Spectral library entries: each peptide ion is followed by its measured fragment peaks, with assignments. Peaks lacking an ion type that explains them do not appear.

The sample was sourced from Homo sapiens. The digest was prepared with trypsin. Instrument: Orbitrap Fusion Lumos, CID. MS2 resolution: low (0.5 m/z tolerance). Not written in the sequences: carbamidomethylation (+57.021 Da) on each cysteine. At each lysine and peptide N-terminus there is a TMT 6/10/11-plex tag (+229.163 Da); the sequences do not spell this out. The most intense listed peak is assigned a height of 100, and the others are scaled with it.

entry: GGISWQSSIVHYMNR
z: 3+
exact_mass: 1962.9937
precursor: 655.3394
  403.3|23 = y3-NH3
  457.3|25 = b3
  464.4|21 = b7-H2O++
  474.4|20 = y11+++
  507.9|19 = b8-H2O++
  544.4|47 = b4
  583.3|54 = y4
  691.4|28 = b11++
  720.4|100 = y5
  730.5|35 = b5
  772.9|18 = b12++
  819.4|82 = y6
  858.5|23 = b6
  895.6|51 = b14++
  1014.5|20 = b8-H2O
  1106.5|24 = y9
Conf.: almost certain

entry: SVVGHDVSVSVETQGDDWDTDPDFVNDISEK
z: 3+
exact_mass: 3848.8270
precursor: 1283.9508
  592.4|12 = y3
  705.5|10 = y4
  820.5|5 = y5
  824.5|12 = b6
  825.5|6 = b6 isotope
  827.7|6 = b14++
  913.8|8 = b16++
  923.6|12 = b7
  924.6|8 = b7 isotope
  934.5|23 = y6
  935.6|13 = y6 isotope
  971.2|23 = b17++
  1033.6|10 = y7
  1091.7|8 = b9-H2O
  1109.7|19 = b9
  1110.7|14 = b9 isotope
  1121.9|28 = b19++
  1180.7|14 = y8
  1230.0|100 = b21++
  1336.0|14 = b23++
  1375.7|6 = y10-NH3
  1392.8|78 = y10
  1424.8|14 = b12
  1425.8|14 = b12 isotope
  1507.8|17 = y11
  1608.9|12 = y12
  1723.9|11 = y13
Conf.: almost certain

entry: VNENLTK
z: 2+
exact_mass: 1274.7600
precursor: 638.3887
  301.3|12 = a1
  329.3|24 = b1
  376.3|28 = y1
  443.3|11 = b2
  477.4|27 = y2
  544.3|10 = a3
  572.4|32 = b3
  590.4|12 = y3
  629.8|100 = p-H2O++
  686.4|15 = b4
  704.5|36 = y4
  705.4|8 = y4 isotope
  771.5|9 = a5
  799.5|20 = b5
  815.4|5 = y5-H2O
  833.6|14 = y5
  900.6|16 = b6
  930.6|6 = y6-NH3
  947.6|63 = y6
Conf.: almost certain

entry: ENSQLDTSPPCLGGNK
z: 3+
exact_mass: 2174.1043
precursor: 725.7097
  536.7|100 = y8++
  544.2|18 = b8-H2O++
  547.4|3 = y3
  548.4|1 = y3 isotope
  553.0|2 = b8++
  579.8|3 = y9++
  604.4|11 = y4
  605.4|5 = y4 isotope
  688.4|3 = b4
  689.6|1 = b4 isotope
  717.5|3 = y5
  801.5|2 = b5
  802.5|1 = b5 isotope
  974.6|3 = y7
  1017.5|3 = b7
  1071.7|7 = y8
  1086.6|3 = b8-H2O
  1087.6|3 = b8-NH3
  1104.6|23 = b8
Conf.: almost certain

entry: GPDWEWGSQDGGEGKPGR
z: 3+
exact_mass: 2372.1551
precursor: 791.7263
  329.2|7 = y3
  372.3|9 = y5++
  494.0|91 = y8++
  499.3|44 = b3
  500.2|14 = b3 isotope
  685.3|6 = b4
  687.6|5 = y12++
  743.5|6 = y5
  780.6|31 = y13++
  814.4|20 = b5
  815.3|9 = b5 isotope
  929.5|8 = y7
  938.4|100 = y15++
  986.6|7 = y8
  1000.4|6 = b6
  1014.5|10 = b15-NH3++ or b15-H2O++
  1023.3|11 = b15++
  1044.4|11 = y17++
  1100.1|16 = b17++
  1101.5|13 = y9
  1387.7|23 = b10
Conf.: almost certain